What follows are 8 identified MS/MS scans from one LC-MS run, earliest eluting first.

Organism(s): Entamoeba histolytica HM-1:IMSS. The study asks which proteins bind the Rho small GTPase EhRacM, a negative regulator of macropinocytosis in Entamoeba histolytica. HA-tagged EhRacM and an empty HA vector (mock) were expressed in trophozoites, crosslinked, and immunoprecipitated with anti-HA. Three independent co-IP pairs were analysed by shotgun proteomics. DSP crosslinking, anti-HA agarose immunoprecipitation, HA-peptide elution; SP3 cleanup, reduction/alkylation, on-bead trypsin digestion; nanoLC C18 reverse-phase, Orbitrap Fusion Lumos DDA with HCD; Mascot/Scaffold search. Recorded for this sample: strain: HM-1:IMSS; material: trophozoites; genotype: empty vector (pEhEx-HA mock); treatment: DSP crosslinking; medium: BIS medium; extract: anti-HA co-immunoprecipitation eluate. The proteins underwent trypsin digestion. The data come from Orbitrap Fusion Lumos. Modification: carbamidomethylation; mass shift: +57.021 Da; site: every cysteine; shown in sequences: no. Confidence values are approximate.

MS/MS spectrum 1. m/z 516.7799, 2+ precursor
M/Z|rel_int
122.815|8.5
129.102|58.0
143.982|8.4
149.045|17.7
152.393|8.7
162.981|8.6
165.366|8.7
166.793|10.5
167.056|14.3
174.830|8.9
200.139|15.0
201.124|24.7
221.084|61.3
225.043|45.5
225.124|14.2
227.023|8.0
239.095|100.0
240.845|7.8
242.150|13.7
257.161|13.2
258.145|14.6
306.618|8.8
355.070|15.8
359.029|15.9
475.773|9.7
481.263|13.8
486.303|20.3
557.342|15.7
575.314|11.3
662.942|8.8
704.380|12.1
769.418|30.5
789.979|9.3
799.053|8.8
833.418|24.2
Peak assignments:
- y4, 486.30
- y5, 557.34
- y6, 704.38
- y7, 833.42
- y8++, 481.26
- b2, 200.14
- y7-CH4SO, 769.42
Interpretation: AKEM[Oxidation]APITR
Assignment confidence: strong

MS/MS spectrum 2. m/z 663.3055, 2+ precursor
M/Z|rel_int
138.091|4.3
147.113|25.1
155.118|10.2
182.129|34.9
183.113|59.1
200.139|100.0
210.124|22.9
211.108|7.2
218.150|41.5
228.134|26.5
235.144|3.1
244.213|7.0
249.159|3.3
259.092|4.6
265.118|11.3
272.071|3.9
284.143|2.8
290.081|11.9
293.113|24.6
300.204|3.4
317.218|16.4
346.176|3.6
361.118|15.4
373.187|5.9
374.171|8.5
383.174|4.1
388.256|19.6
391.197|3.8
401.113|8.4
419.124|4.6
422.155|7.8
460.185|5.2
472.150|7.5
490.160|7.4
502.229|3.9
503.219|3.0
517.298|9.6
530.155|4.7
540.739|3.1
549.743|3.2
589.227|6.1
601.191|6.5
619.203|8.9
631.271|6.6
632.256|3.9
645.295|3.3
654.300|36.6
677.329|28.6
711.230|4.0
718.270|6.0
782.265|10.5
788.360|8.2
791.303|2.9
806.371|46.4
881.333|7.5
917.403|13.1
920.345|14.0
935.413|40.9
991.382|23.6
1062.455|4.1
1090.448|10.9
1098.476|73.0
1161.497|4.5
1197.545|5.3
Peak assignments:
- y1, 147.11
- y2, 218.15
- y3, 317.22
- y4, 388.26
- y5, 517.30
- y6, 677.33
- y7, 806.37
- y8, 935.41
- y9, 1098.48
- y9++, 549.74
- y10, 1197.55
- b2, 228.13
- b3, 391.20
- y7-H2O, 788.36
- y8-H2O, 917.40
- y9-H2O++, 540.74
- b2-H2O, 210.12
- b2-NH3, 211.11
- b3-H2O, 373.19
- b3-NH3, 374.17
- b4-H2O, 502.23
- b5-H2O, 631.27
- b5-NH3, 632.26
- b6-H2O, 791.30
- b7-H2O, 920.35
- b8-H2O, 991.38
- b9-H2O, 1090.45
- b10-H2O, 1161.50
- a2, 200.14
- parent-H2O++, 654.30
- internal EE, 259.09
- internal YE-CO, 265.12
- internal EC-H2O, 272.07
- internal EC, 290.08
- internal YE, 293.11
- internal CEA, 361.12
- internal EEC-H2O, 401.11
- internal EEC, 419.12
- internal YEE, 422.16
- internal CEAV, 460.19
- internal ECEA, 490.16
Interpretation: QVYEECEAVAK
Assignment confidence: very strong

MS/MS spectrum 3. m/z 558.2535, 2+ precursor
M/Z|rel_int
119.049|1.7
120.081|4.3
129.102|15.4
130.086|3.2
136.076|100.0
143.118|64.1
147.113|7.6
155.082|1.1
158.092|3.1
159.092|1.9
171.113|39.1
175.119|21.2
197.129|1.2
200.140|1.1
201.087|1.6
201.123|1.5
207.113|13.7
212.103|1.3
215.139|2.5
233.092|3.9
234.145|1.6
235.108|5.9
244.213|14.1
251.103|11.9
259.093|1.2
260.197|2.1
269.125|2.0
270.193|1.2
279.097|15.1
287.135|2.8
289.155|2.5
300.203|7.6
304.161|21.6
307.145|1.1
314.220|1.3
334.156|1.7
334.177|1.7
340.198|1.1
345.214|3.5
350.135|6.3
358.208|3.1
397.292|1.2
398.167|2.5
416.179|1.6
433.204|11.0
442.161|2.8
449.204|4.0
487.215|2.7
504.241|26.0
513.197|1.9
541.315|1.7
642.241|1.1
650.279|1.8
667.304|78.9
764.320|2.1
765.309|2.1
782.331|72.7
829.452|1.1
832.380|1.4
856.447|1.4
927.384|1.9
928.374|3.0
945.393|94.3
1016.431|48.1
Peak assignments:
- y1, 175.12
- y2, 304.16
- y3, 433.20
- y4, 504.24
- y5, 667.30
- y5++, 334.16
- y6, 782.33
- y7, 945.39
- y8, 1016.43
- b2, 171.11
- b3, 334.18
- b4, 449.20
- y1-NH3, 158.09
- y2-NH3, 287.14
- y3-NH3, 416.18
- y4-NH3, 487.22
- y5-NH3, 650.28
- y6-H2O, 764.32
- y6-NH3, 765.31
- y7-H2O, 927.38
- y7-NH3, 928.37
- a2, 143.12
- internal AE, 201.09
- internal AY-CO, 207.11
- internal AY, 235.11
- internal YD-CO, 251.10
- internal EE, 259.09
- internal YD, 279.10
- internal AYD, 350.14
- internal YDY, 442.16
- internal AYDY, 513.20
- imm(Y), 136.08
Interpretation: VAYDYAEER
Assignment confidence: very strong

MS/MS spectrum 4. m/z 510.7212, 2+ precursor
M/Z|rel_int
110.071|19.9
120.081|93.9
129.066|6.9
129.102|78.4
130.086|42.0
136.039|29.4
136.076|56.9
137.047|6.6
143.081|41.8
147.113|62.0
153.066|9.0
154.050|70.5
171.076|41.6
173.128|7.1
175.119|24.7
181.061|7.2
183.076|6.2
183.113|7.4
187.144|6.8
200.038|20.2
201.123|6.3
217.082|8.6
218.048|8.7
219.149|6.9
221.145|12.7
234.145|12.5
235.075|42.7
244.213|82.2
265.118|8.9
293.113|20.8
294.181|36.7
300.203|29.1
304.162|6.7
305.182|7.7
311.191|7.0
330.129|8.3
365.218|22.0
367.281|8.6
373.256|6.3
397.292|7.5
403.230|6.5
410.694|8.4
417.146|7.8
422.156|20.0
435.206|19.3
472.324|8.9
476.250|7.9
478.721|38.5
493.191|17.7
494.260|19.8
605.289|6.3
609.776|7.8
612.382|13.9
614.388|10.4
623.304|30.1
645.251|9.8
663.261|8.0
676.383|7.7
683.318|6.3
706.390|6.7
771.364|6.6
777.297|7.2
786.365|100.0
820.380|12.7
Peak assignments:
- y1, 147.11
- y2, 294.18
- y3, 365.22
- y4, 494.26
- y5, 623.30
- y6, 786.37
- b2, 235.08
- y1-H2O, 129.10
- y1-NH3, 130.09
- y4-H2O, 476.25
- y5-H2O, 605.29
- b2-CH4SO, 171.08
- b6-CH4SO, 663.26
- parent-CH4SO++, 478.72
- internal EEA, 330.13
- internal YEE, 422.16
- internal YEEA, 493.19
- imm(F), 120.08
- imm(Y), 136.08
Interpretation: SM[Oxidation]YEEAFK
Assignment confidence: very strong

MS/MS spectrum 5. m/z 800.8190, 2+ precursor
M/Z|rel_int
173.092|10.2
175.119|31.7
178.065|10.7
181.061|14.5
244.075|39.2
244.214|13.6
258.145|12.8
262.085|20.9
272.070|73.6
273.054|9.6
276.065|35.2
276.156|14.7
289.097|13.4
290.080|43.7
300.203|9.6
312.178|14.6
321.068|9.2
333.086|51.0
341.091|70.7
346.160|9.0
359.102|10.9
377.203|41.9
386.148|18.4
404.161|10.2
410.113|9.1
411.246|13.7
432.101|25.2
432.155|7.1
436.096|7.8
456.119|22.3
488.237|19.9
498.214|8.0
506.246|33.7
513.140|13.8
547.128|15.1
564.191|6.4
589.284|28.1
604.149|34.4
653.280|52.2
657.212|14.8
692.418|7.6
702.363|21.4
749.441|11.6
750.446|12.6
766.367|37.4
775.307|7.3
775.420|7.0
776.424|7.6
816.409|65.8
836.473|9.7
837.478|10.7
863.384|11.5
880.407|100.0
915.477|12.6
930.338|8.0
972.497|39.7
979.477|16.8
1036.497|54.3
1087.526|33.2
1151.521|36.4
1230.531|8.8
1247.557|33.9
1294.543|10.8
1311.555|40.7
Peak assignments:
- y2, 276.16
- y3, 377.20
- y4, 506.25
- y5, 653.28
- y6, 766.37
- y7, 880.41
- y8, 979.48
- y9, 1036.50
- y10, 1151.52
- y11, 1311.56
- b2, 290.08
- y2-H2O, 258.15
- y4-H2O, 488.24
- y5-CH4SO, 589.28
- y6-CH4SO, 702.36
- y7-CH4SO, 816.41
- y7-NH3, 863.38
- y8-CH4SO, 915.48
- y9-CH4SO, 972.50
- y10-CH4SO, 1087.53
- y11-CH4SO, 1247.56
- b2-H2O, 272.07
- b3-H2O, 432.10
- b4-H2O, 547.13
- b5-H2O, 604.15
- b8-H2O, 930.34
- a2, 262.09
- internal CD, 276.07
- internal CC, 321.07
- internal CDG, 333.09
- internal CDGV, 432.16
- internal CCD, 436.10
Interpretation: ECCDGVNLM[Oxidation]ETEK
Assignment confidence: very strong

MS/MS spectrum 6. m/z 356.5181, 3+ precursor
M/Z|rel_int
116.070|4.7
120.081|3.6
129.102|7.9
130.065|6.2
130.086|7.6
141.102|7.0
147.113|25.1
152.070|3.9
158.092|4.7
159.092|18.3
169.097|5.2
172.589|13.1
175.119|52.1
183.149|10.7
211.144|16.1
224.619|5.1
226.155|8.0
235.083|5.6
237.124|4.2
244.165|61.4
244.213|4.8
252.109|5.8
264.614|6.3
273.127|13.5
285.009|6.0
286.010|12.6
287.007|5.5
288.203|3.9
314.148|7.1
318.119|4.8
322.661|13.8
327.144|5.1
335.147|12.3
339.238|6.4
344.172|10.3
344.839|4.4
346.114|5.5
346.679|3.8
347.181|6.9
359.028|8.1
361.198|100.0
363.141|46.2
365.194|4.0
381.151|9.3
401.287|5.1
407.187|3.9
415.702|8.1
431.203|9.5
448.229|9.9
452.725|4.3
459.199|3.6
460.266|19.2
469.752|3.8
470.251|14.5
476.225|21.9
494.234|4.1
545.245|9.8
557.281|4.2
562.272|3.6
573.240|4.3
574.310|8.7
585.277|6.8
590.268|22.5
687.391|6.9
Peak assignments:
- y1, 175.12
- y2, 361.20
- y3, 460.27
- y4, 574.31
- y5, 687.39
- y7++, 469.75
- b3, 381.15
- b4, 494.23
- y1-NH3, 158.09
- y2-NH3, 344.17
- y2-NH3++, 172.59
- y4-NH3, 557.28
- b3-H2O, 363.14
- b4-H2O, 476.23
- b5-H2O, 590.27
- internal NH, 252.11
- internal NHL, 365.19
- imm(W), 159.09
Interpretation: ENHLNVWR
Assignment confidence: very strong

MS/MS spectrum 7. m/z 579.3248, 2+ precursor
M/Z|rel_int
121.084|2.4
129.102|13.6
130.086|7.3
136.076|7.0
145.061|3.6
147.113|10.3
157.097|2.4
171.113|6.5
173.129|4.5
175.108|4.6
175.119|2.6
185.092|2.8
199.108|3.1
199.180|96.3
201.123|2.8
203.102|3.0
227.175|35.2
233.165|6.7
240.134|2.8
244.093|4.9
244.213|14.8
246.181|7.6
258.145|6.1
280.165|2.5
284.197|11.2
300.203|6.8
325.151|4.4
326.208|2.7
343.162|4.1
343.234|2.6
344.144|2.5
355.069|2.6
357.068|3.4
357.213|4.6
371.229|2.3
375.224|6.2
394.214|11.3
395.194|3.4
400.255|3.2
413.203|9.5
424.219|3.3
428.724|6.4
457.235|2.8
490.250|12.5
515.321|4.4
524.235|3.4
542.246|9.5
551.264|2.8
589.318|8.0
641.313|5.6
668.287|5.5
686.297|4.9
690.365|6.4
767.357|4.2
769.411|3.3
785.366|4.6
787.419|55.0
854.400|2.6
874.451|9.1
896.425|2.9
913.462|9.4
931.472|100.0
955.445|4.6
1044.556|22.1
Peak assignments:
- y1, 147.11
- y2, 246.18
- y3, 375.22
- y4, 490.25
- y5, 589.32
- y6, 690.37
- y7, 787.42
- y7++, 394.21
- y8, 874.45
- y9, 931.47
- y10, 1044.56
- b2, 227.18
- b3, 284.20
- b4, 371.23
- y1-H2O, 129.10
- y1-NH3, 130.09
- y3-H2O, 357.21
- y7-H2O, 769.41
- y8-H2O++, 428.72
- y9-H2O, 913.46
- y9-H2O++, 457.24
- a2, 199.18
- a4, 343.23
- internal GS, 145.06
- internal SP-CO, 157.10
- internal LG, 171.11
- internal TV-CO, 173.13
- internal SP, 185.09
- internal PT, 199.11
- internal TV, 201.12
- internal LGS-H2O, 240.13
- internal LGS, 258.15
- internal GSPT, 343.16
- internal VDE, 344.14
- internal PTVD, 413.20
- internal PTVDE, 542.25
- internal PTVDEV, 641.31
Interpretation: ILGSPTVDEVK
Assignment confidence: very strong

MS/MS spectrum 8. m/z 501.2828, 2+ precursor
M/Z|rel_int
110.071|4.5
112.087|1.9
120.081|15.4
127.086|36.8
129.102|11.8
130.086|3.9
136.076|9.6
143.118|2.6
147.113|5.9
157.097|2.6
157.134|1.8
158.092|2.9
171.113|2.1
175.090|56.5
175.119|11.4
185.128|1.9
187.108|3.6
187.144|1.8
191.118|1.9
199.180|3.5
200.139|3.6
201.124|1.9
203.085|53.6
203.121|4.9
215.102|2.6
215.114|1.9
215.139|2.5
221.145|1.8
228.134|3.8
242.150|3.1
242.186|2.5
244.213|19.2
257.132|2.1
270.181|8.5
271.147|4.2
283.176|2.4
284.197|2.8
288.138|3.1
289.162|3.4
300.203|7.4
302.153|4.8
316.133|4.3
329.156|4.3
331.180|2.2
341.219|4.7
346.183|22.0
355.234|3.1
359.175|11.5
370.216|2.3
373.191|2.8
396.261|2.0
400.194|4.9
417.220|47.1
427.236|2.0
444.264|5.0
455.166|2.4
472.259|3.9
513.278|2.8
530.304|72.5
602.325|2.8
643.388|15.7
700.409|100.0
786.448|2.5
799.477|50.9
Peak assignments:
- y1, 175.12
- y3, 289.16
- y4, 346.18
- y5, 417.22
- y6, 530.30
- y7, 643.39
- y8, 700.41
- y9, 799.48
- b2, 203.09
- b3, 302.15
- b4, 359.18
- b5, 472.26
- y1-NH3, 158.09
- y2-NH3, 215.11
- y4-NH3, 329.16
- y5-NH3, 400.19
- y6-NH3, 513.28
- a2, 175.09
- a4, 331.18
- a5, 444.26
- internal VG-CO, 129.10
- internal GI-CO, 143.12
- internal VG, 157.10
- internal IA-CO, 157.13
- internal GI, 171.11
- internal IA, 185.13
- internal IAG, 242.15
- internal VGI, 270.18
- internal GII, 284.20
- internal MVG, 288.14
- internal GIIA, 355.23
- imm(R-NH3), 112.09
Interpretation: AMVGIIAGGGR
Assignment confidence: very strong